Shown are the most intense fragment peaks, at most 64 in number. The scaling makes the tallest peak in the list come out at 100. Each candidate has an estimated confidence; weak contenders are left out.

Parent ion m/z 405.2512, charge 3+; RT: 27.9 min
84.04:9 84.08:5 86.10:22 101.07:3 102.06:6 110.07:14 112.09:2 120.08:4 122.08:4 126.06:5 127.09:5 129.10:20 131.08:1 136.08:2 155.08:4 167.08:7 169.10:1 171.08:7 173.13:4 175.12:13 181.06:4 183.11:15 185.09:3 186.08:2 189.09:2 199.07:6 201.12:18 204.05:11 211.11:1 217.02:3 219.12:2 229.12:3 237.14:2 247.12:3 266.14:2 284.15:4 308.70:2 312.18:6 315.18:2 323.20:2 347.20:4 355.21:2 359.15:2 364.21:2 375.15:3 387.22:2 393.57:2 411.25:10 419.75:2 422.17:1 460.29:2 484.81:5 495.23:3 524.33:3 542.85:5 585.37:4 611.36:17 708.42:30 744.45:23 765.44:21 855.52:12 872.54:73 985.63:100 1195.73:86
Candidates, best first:
1. EVIKQRLTAR (99%)
Chemical formula: C52H96N18O15
Monoisotopic mass: 1212.7303 Da
Precursor mass error: +1.2 ppm
Share of listed intensity explained: 48%
Cleavages seen: 8 of 9
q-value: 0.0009
Neutral mass: 1212.732 Da
Peak assignments:
| m/z | ion |
|---|---|
| 985.63 | y8 |
| 872.54 | y7 |
| 744.45 | y6 |
| 86.10 | imm(L/I) |
| 201.12 | a2 |
| 175.12 | y1 |
| 855.52 | y7-NH3 |
| 84.04 | imm(E-H2O) |
| 102.06 | a1 |
| 84.08 | imm(K-NH3) |
| 542.85 | y9++ |
| 347.20 | y3 |
| 101.07 | imm(Q) |
| 229.12 | b2 |
| 112.09 | imm(R-NH3) |
| 308.70 | y5++ |
| 364.21 | y6-NH3++ |
| 460.29 | y4 |
| 211.11 | b2-H2O |

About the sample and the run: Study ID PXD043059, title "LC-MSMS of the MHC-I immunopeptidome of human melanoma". The sample was taken from Homo sapiens. Experimental condition: extract: MHC class I immunoprecipitated peptides. The analysis was done without digesting the sample with a protease. The mass spectrometer used for acquisition was orbitrap.